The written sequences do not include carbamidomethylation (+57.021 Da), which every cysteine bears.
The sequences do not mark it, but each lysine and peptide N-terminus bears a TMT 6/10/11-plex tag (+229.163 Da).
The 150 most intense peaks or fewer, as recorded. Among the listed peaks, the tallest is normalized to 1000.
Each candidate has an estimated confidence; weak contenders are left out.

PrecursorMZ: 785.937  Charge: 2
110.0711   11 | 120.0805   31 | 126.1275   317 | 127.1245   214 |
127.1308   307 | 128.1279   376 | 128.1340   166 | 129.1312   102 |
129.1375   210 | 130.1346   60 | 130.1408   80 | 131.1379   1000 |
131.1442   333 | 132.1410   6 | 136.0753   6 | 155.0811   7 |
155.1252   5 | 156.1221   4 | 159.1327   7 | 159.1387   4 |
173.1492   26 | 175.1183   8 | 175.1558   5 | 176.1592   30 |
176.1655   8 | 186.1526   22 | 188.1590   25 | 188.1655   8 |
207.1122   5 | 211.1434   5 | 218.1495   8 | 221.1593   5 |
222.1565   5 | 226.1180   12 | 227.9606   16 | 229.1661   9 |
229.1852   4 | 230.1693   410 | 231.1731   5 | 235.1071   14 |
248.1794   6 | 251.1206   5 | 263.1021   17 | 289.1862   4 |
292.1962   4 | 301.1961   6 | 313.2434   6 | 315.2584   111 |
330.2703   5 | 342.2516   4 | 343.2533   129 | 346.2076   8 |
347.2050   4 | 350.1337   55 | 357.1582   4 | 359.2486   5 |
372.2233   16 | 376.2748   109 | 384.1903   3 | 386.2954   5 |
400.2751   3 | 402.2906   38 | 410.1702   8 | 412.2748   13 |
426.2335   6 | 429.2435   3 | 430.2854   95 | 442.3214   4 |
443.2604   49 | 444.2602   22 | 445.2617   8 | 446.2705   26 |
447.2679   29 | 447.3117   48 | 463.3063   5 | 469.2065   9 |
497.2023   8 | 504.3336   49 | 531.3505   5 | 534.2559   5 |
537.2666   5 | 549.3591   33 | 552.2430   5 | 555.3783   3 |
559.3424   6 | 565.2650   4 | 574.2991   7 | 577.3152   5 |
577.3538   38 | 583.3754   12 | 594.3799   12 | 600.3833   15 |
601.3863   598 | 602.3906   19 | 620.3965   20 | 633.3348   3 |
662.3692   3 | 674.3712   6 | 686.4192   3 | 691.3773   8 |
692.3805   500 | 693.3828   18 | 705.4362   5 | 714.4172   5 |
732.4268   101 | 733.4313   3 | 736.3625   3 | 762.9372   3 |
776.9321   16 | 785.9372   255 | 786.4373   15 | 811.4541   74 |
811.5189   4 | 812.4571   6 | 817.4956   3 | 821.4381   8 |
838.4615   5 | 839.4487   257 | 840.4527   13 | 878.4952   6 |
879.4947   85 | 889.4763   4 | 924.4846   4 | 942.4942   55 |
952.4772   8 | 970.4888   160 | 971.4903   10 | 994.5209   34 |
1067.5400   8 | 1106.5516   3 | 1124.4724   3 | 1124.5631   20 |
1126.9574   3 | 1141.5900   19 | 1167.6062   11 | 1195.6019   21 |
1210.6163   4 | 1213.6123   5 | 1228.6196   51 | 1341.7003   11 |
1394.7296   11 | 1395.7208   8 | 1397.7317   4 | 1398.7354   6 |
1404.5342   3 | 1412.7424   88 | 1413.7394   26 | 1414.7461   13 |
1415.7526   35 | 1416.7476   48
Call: LSFDFMPGAK 0.99
Mods: only the fixed ones
Share of listed intensity explained: 89%
Cleavages seen: 9 of 9
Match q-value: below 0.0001
Source protein: Protein mesh (mesh, Q0KHY3)
Species: Drosophila melanogaster
Order taken from the database: none
Assigned peaks: 131.1379 -> reporter | 601.3863 -> y4 | 692.3805 -> b4 | 230.1693 -> whole tag | 128.1279 -> reporter | 131.1442 -> reporter | 126.1275 -> reporter | 127.1308 -> reporter | 839.4487 -> b5 | 785.9372 -> precursor^2+ | 127.1245 -> reporter | 129.1375 -> reporter | 128.1340 -> reporter | 970.4888 -> b6 | 343.2533 -> b1 | 315.2584 -> a1 | 376.2748 -> y1 | 129.1312 -> reporter | 732.4268 -> y5 | 430.2854 -> b2 | 879.4947 -> y6 | 130.1408 -> reporter | 811.4541 -> a5 | 130.1346 -> reporter | 942.4942 -> a6 | 350.1337 -> int SFD | 1228.6196 -> y9 | 504.3336 -> y3 | 447.3117 -> y2 | 402.2906 -> a2 | 577.3538 -> b3 | 994.5209 -> y7 | 549.3591 -> a3 | 120.0805 -> imm(F) | 1195.6019 -> b9 | 1124.5631 -> b8 | 1141.5900 -> y8 | 602.3906 -> y4 isotope | 693.3828 -> b4 isotope | 263.1021 -> int FD | 776.9321 -> precursor-18^2+ | 786.4373 -> precursor^2+ isotope | 235.1071 -> int SF | 840.4527 -> b5 isotope | 412.2748 -> b2-18 | 226.1180 -> int PGA | 583.3754 -> y4-18 | 1167.6062 -> a9 | 971.4903 -> b6 isotope | 410.1702 -> int FDF | 952.4772 -> b6-18 | 821.4381 -> b5-18 | 497.2023 -> int SFDF | 1067.5400 -> b7 | 155.0811 -> int PG | 132.1410 -> reporter isotope | 559.3424 -> b3-18 | 812.4571 -> a5 isotope | 674.3712 -> b4-18 | 359.2486 -> y1-17 | 207.1122 -> int SF-28 | 231.1731 -> whole tag isotope | 1210.6163 -> y9-18 | 357.1582 -> int MPGA | 1106.5516 -> b8-18 | 733.4313 -> y5 isotope

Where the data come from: Organism(s): Drosophila melanogaster. Sample conditions: material: embryos; time: 18-24 h after egg laying; extract: anti-HA immunoprecipitation; mixed conditions: BRWD3-HA IP and Oregon-R control IP, 3 replicates each. Cleaved with trypsin. Which instrument and fragmentation? Orbitrap Fusion and HCD.